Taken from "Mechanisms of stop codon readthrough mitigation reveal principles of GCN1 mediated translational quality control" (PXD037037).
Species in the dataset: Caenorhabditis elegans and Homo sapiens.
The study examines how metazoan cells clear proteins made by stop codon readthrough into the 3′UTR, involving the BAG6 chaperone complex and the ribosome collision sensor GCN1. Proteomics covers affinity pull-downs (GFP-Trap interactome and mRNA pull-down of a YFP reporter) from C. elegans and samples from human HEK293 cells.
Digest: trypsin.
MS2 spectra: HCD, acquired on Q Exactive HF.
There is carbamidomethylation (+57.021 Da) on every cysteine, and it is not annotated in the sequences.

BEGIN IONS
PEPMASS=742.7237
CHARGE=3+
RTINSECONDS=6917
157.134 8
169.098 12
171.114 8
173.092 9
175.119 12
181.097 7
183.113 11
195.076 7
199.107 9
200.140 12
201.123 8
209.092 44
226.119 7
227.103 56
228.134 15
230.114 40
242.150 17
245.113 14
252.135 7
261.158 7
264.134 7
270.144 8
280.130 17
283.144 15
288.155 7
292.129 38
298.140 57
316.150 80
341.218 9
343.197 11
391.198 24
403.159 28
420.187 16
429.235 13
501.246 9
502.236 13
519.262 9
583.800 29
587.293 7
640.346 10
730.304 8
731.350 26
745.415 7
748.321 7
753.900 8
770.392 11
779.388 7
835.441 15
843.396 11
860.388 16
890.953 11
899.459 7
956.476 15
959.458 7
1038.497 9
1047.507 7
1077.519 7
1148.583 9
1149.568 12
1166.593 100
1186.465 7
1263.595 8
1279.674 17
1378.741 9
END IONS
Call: [Acetyl]-TTAIQYQVIPLADREHSNK (99%)
Modifications: acetylation on the N-terminus; Theoretical neutral mass: 2225.1440 Da; Intensity explained: 59%; Backbone bonds with an ion: 10 of 18; Protein: Protein tost-1 (tost-1, Q18490); Residues: 2-20; Neutral mass: 2225.149 Da
Peak annotations: y10 1166.593; b3 316.150; b3-H2O 298.140; b2-H2O 227.103; internal QY 292.129; y10^2 583.800; internal YQV 391.198; internal IQ 242.150; y11 1279.674; internal QYQ 420.187; y14^2 835.441; internal QV 228.134; b2 245.113; b4 429.235; y10-NH3 1149.568; internal QV-CO 200.140; y6 770.392; y15-NH3^2 890.953; y11^2 640.346; y12 1378.741; y10-H2O 1148.583; internal TA 173.092; internal QVI 341.218; y13^2 753.900; y2 261.158; a3 288.155; internal QY-CO 264.134; y15^2 899.459